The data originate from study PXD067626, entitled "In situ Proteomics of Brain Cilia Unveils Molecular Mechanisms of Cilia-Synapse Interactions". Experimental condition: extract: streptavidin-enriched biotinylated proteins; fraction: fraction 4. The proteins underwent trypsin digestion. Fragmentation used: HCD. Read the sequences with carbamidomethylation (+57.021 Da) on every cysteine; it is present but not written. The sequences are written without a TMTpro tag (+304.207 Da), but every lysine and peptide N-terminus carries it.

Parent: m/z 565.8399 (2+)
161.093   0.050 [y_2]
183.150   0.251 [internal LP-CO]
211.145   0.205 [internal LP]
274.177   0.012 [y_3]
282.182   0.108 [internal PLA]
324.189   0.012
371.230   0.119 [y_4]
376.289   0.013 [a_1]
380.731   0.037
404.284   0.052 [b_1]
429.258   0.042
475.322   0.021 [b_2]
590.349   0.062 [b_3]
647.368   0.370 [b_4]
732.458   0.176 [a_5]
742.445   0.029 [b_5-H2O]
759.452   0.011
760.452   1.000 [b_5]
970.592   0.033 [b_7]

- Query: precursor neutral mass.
  With 1.00728 as the proton mass, (m/z − 1.00728) × 2 = 1129.665 Da.

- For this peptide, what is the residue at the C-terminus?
  Alanine, A.

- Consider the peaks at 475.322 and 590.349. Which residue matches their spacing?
  The difference is 115.027, which corresponds to aspartate (D), residue mass 115.027.

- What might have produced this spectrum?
    VADGLPLAA: 99%

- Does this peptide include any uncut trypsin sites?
  There are none.

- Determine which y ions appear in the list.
  y2, y3 and y4.